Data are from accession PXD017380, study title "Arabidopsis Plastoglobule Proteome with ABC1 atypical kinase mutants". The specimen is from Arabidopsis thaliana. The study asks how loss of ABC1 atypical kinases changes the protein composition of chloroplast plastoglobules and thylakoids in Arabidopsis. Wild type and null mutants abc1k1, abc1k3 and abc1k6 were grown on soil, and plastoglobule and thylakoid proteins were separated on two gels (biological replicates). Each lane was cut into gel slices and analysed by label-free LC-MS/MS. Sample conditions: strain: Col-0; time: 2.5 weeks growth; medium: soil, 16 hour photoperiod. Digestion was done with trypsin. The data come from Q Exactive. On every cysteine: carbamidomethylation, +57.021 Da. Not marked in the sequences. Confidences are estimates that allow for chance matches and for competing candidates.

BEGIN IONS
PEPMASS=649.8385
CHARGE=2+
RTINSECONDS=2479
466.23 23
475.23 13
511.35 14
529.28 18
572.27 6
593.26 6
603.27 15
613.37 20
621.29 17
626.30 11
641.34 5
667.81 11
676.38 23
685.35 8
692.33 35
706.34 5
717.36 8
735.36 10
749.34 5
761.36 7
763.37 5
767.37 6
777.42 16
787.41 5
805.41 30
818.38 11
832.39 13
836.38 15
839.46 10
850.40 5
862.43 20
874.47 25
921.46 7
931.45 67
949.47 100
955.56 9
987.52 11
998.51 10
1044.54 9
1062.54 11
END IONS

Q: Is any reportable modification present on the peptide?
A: None.

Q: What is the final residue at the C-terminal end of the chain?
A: Phenylalanine (F)

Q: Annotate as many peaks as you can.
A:
621.29 → b(5)
692.33 → b(6)
805.41 → b(7)
862.43 → b(8)
949.47 → b(9)
475.23 → b(9)++
1062.54 → b(10)
603.27 → b(5)-H2O
787.41 → b(7)-H2O
931.45 → b(9)-H2O
466.23 → b(9)-H2O++
1044.54 → b(10)-H2O
777.42 → a(7)

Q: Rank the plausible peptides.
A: VDDKYAIGSLAF, confident

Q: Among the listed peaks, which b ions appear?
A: b5, b6, b7, b8, b9 and b10.

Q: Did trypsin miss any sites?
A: Missed cleavage count: 1; located after K4.

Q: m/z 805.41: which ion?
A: Ion b(7) is the peak at m/z 805.41: the first 7 residues (VDDKYAI), charge 1+.